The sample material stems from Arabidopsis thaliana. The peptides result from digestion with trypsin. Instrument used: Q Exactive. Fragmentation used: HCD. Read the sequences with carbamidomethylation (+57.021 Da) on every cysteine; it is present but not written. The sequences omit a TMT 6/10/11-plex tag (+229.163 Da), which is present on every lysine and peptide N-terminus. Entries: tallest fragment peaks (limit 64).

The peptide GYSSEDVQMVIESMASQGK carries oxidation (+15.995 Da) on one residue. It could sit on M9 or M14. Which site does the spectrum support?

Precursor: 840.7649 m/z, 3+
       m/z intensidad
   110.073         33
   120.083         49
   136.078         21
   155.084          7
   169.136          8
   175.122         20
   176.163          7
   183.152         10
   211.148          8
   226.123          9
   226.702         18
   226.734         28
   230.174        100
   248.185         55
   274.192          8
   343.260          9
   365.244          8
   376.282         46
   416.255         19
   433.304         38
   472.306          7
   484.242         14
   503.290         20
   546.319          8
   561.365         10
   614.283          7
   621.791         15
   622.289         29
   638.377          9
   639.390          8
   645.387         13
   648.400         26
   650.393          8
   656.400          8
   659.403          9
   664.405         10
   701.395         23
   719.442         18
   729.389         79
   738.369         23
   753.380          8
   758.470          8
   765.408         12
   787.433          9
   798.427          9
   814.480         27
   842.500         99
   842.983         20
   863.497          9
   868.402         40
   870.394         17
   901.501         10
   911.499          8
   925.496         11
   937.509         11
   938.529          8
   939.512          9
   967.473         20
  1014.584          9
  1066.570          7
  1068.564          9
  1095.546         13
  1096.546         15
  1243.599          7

The modification sits at M9, so the peptide is GYSSEDVQM[Oxidation]VIESMASQGK. Judged by y(7) at 937.509 and y(8) at 1066.570, the fit is to M9 and not to M14.

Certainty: 0.99
Matched peaks: [(230.174, "whole tag"), (376.282, "y(1)"), (868.402, "b(6)"), (433.304, "y(2)"), (648.400, "y(4)"), (136.078, "immonium Y"), (967.473, "b(7)"), (719.442, "y(5)"), (1096.546, "b(8) isotope"), (1095.546, "b(8)"), (937.509, "y(7)"), (561.365, "y(3)"), (753.380, "b(5)"), (1066.570, "y(8)")]